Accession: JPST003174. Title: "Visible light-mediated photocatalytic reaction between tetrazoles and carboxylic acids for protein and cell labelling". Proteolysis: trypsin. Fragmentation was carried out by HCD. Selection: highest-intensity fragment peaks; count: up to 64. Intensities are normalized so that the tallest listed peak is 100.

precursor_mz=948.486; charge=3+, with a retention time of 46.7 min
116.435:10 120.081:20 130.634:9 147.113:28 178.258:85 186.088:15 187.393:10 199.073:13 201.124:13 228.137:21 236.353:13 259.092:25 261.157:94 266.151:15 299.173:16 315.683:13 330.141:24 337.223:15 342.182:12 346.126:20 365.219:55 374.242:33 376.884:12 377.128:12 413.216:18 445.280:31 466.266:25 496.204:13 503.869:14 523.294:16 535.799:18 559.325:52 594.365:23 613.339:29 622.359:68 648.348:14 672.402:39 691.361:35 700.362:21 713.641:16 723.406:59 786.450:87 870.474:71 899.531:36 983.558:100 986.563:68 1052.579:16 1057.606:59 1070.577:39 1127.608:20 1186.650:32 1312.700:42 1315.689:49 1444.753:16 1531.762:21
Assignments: 147.113 = y1; 261.157 = y2; 374.242 = y3; 445.280 = y4; 559.325 = y5; 672.402 = y6; 786.450 = y7; 899.531 = y8; 986.563 = y9; 1057.606 = y10; 1186.650 = y11; 1315.689 = y12; 1444.753 = y13; 1531.762 = y14; 266.151 = b3; 365.219 = b4; 466.266 = b5; 523.294 = b6; 622.359 = b7; 723.406 = b8; 870.474 = b9; 983.558 = b10; 1070.577 = b11; 1127.608 = b12; 1312.700 = b14; 1052.579 = b11-H2O; 337.223 = a4; 594.365 = a7; 186.088 = int. GQ; 201.124 = int. VT; 228.137 = int. IN; 259.092 = int. EE; 299.173 = int. LNA; 330.141 = int. SGGQ; 346.126 = int. SEE; 413.216 = int. NLNA; 120.081 = imm. F
Sequence: PPAVTGVTFLSGGQSEEEASINLNAINK
Certainty: 99%
Runners-up: none close
Modified residues: none; Elemental formula: C123H199N33O44; Calculated mass: 2842.4349 Da; Share of listed intensity explained: 80%; Bonds covered: 24 of 27; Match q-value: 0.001; Source protein: Fructose-bisphosphate aldolase A (ALDOA, P00883); Taxon: Oryctolagus cuniculus; Measured neutral mass: 2842.436 Da; Termini: one end was not made by the enzyme; Order not fixed by the main ion series: P1-A3, G13-Q14